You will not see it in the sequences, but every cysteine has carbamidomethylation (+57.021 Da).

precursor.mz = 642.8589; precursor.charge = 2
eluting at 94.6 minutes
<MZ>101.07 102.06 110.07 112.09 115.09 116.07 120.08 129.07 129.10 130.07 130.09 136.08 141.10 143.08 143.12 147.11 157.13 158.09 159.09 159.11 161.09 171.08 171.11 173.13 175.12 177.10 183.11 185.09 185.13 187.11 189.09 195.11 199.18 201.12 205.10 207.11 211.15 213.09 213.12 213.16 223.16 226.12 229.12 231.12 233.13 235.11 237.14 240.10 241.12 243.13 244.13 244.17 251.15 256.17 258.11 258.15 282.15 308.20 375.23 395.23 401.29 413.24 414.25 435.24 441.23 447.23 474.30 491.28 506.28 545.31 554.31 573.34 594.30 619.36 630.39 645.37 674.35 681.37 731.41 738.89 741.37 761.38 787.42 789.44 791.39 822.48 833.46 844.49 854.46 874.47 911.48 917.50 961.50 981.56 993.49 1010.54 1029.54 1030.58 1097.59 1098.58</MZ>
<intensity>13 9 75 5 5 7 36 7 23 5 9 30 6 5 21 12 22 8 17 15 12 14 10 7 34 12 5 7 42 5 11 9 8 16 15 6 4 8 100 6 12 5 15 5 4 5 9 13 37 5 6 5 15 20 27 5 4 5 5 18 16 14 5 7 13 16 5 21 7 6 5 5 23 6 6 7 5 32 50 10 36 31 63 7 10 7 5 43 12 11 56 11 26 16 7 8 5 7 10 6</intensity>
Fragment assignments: y1 +R 175.12; y3 +LL 401.29; y5 +GD 573.34; y7 +SA 731.41; y8 +L 844.49; y9 +H 981.56; y9++ 491.28; b2 +GF 205.10; b4 +VH 441.23; b5 +L 554.31; y1-NH3 158.09; a2 177.10; imm H 110.07; imm R-NH3 112.09; imm F 120.08
Best hit: GFVHLSAGDLLR
Certainty: very strong, 99%
Runners-up: none
PTMs: none
Calculated mass: 1283.6986 Da
Mass error: +3.6 ppm
Explained intensity: 23%
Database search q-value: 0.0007
Organism: Candida albicans
Neutral mass: 1283.703 Da
Another precursor seems to contribute: TSSVGLFFGAGSR (2+), giving b2 189.09; y5 447.23; y6 594.30; y7 741.37; y8 854.46; y9 911.48; y10 1010.54; y11 1097.59

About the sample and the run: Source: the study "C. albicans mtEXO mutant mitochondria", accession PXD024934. The sample was taken from Candida albicans. Experimental condition: material: isolated mitochondria; extract: FASP trypsin digest. Proteolysis was carried out with trypsin. MS/MS on LTQ Orbitrap Elite, fragmentation by HCD.